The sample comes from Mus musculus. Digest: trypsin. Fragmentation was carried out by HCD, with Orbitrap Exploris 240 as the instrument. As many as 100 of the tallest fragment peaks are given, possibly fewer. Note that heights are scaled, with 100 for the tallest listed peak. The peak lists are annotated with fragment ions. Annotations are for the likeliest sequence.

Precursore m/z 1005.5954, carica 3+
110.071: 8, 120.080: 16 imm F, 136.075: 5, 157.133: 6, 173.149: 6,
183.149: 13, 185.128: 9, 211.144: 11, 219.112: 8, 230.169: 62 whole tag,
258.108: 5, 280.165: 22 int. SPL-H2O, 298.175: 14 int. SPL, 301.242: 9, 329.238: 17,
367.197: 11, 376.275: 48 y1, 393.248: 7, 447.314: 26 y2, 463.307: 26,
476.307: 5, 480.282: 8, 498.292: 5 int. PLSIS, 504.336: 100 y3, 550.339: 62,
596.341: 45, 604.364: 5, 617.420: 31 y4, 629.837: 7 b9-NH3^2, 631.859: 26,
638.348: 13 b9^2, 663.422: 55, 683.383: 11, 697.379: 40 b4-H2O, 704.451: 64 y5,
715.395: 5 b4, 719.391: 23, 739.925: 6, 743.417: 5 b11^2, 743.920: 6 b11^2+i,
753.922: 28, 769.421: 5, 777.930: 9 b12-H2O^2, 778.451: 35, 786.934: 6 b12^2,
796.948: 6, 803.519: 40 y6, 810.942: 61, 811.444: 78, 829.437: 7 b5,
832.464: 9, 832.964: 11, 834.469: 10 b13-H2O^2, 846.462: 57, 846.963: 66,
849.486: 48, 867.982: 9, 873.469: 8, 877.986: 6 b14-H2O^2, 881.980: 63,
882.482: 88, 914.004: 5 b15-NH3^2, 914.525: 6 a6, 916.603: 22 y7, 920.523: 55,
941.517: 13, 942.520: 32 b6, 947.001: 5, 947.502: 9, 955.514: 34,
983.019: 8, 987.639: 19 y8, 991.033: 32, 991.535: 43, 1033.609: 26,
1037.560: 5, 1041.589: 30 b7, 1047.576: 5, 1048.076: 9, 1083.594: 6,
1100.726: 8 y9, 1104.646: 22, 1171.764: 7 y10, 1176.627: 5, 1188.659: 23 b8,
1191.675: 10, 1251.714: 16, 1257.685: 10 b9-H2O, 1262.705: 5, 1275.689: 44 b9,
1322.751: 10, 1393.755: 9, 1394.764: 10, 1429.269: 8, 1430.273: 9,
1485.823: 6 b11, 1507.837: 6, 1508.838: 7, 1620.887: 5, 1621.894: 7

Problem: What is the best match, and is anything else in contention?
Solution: NQDK(tmt)NIVFSPLSISAALALVSLGAK(tmt) - 99%

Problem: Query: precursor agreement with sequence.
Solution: Theoretical m/z 1005.5933; mass error +2.1 ppm.

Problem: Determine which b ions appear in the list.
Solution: b4, b5, b6, b7, b8, b9, b11 and b12.

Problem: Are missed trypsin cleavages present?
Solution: 1 altogether: after K4.

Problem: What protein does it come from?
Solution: Serine (or cysteine) peptidase inhibitor, clade A, member 3K (Serpina3k, A0A0R4J0I1), residues 67 to 91.